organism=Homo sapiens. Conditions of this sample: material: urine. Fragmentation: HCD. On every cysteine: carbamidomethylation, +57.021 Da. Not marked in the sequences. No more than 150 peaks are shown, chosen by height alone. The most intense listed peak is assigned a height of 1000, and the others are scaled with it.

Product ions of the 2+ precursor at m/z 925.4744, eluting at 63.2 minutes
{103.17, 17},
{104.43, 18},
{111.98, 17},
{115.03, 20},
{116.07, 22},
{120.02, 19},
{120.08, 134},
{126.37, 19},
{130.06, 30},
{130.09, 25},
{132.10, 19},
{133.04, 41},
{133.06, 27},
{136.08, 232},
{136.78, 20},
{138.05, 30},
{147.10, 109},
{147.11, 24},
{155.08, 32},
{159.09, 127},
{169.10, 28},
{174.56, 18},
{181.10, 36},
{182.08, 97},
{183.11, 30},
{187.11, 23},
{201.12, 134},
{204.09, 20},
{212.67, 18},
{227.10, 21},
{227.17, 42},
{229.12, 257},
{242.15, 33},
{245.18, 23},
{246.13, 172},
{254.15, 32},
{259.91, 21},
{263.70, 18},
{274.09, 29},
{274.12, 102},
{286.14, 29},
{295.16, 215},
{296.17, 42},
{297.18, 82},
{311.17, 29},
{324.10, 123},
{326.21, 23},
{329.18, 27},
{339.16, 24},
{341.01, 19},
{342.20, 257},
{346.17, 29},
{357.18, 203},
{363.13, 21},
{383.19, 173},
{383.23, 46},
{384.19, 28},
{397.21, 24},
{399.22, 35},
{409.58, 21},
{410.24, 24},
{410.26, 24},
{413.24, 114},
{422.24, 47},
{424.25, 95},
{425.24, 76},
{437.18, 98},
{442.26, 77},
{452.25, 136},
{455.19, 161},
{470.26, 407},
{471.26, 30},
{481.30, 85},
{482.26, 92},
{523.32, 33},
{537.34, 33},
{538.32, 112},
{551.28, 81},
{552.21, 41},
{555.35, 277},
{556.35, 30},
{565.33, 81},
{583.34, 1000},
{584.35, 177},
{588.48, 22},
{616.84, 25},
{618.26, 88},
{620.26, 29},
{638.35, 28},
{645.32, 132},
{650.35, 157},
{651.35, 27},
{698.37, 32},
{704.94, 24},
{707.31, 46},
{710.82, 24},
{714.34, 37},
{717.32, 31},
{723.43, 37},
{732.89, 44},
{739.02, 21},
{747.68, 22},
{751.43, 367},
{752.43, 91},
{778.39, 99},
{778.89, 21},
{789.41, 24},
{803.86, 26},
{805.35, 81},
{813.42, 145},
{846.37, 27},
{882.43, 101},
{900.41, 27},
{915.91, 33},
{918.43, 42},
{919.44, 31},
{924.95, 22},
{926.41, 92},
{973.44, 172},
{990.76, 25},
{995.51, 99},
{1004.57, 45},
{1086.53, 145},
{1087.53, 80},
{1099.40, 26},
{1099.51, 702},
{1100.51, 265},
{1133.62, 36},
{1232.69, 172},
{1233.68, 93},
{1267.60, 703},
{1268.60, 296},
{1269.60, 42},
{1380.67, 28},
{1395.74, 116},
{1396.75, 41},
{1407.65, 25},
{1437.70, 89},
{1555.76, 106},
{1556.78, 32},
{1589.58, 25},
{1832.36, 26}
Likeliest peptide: DLLAGLPAPGVEVYCLY
Chance of being right: 99%
Mods: only the fixed ones | Error: +0.6 ppm | Source protein: Phosphatidylcholine-sterol acyltransferase (LCAT, P04180) | Residues: 323-339 | Taxon: Homo sapiens | Neutral mass: 1848.934 Da
Peaks accounted for: y1 at 182.08 | y2 at 295.16 | y3 at 455.19 | y4 at 618.26 | y5 at 717.32 | y6 at 846.37 | y9 at 1099.51 | y11 at 1267.60 | y12 at 1380.67 | y13 at 1437.70 | b2 at 229.12 | b3 at 342.20 | b4 at 413.24 | b5 at 470.26 | b6 at 583.34 | b8 at 751.43 | b11 at 1004.57 | b12 at 1133.62 | b13 at 1232.69 | b14 at 1395.74 | b15 at 1555.76 | y3-H2O at 437.18 | b5-H2O at 452.25 | b6-H2O at 565.33 | a2 at 201.12 | a5 at 442.26 | a6 at 555.35 | a8 at 723.43 | internal PG at 155.08 | internal PA at 169.10 | internal LL at 227.17 | internal LAG at 242.15 | internal CL-CO at 246.13 | internal PGV at 254.15 | internal CL at 274.12 | internal GVE at 286.14 | internal YC at 324.10 | internal PGVE at 383.19 | internal PAPGV at 422.24 | internal PGVEV at 482.26 | internal PAPGVE at 551.28 | internal EVYC at 552.21 | internal PGVEVY at 645.32 | imm C(cam) at 133.04 | imm Y at 136.08 | y2 13C at 296.17 | internal PGVE 13C at 384.19 | b5 13C at 471.26 | a6 13C at 556.35 | b6 13C at 584.35 | b8 13C at 752.43 | y9 13C at 1100.51 | y11 13C at 1268.60 | y11 13C2 at 1269.60 | b14 13C at 1396.75